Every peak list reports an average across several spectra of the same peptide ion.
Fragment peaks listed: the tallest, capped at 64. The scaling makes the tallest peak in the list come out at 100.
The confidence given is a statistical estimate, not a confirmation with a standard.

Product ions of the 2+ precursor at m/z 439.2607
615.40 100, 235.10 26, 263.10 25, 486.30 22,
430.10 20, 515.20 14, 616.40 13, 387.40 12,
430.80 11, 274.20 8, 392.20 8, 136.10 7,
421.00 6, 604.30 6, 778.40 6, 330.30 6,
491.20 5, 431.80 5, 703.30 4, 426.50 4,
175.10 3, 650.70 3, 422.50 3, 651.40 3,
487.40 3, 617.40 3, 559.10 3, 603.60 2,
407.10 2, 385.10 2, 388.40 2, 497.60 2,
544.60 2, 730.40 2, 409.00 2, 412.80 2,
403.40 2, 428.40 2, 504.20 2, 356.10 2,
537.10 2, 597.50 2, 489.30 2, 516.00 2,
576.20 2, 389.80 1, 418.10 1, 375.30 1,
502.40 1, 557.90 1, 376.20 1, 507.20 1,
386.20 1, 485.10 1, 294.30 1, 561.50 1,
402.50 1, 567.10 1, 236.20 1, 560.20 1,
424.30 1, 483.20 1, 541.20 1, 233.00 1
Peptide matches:
1. VYEVLVR - 0.99
Modified residues: none
Explained intensity: 70%
Cleavages seen: 6 of 6
From protein: SAGA complex/transcription factor TFIID complex subunit Taf6 (taf6, O74462)
Position in protein: 373-379
Taxon: Schizosaccharomyces pombe
Fragment assignments:
- y(5)+, 615.40
- a(2)+, 235.10
- b(2)+, 263.10
- y(4)+, 486.30
- precursor-H2O++, 430.10
- y(5)+ 13C, 616.40
- y(3)+, 387.40
- y(2)+, 274.20
- b(3)+, 392.20
- Y immonium, 136.10
- b(5)+, 604.30
- y(6)+, 778.40
- b(4)+, 491.20
- b(6)+, 703.30
- y(1)+, 175.10
- y(4)+ 13C, 487.40
- y(3)+ 13C, 388.40

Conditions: Origin (species): Schizosaccharomyces pombe. Note that fragmentation was by CID. Fragment tolerance: 0.5 m/z.